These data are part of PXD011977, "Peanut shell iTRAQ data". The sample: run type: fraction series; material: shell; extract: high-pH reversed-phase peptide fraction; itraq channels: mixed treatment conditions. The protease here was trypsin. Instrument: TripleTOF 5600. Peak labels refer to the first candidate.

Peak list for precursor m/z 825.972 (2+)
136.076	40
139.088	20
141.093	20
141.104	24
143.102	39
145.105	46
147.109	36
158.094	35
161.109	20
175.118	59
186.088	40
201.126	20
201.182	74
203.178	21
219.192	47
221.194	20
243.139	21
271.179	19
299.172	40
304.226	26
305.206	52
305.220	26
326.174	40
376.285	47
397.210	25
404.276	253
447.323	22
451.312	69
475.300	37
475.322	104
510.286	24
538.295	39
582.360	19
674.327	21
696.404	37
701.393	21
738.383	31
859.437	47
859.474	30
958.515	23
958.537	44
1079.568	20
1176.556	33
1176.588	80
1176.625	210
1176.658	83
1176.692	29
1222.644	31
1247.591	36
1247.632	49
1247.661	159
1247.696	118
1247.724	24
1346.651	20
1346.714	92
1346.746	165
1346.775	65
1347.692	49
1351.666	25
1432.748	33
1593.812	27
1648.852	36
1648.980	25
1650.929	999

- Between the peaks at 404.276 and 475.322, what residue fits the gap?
  A residue mass of 71.037, that of alanine (A), matches the observed gap of 71.046.

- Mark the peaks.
  175.12 is y1, 538.30 is y4, 738.38 is y6, 1079.57 is y9, 1176.63 is y10, 1247.66 is y11, 404.28 is b1, 475.32 is b2, 158.09 is y1-NH3, 376.29 is a1, 447.32 is a2, 1650.93 is p, 397.21 is APEV internal, 136.08 is imm. Y

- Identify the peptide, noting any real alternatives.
  [+304.2054]-VAPEVIAEYTVR
Match probability: 0.99

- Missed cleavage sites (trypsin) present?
  There are none.

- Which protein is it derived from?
  Fructose-bisphosphate aldolase (Ahy_B06g083092, A0A444YP93), residues 238 to 249.

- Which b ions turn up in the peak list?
  b1 and b2.

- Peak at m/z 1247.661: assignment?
  The ion y11 gives the peak at m/z 1247.661; it corresponds to the last 11 residues (APEVIAEYTVR), charge 1+.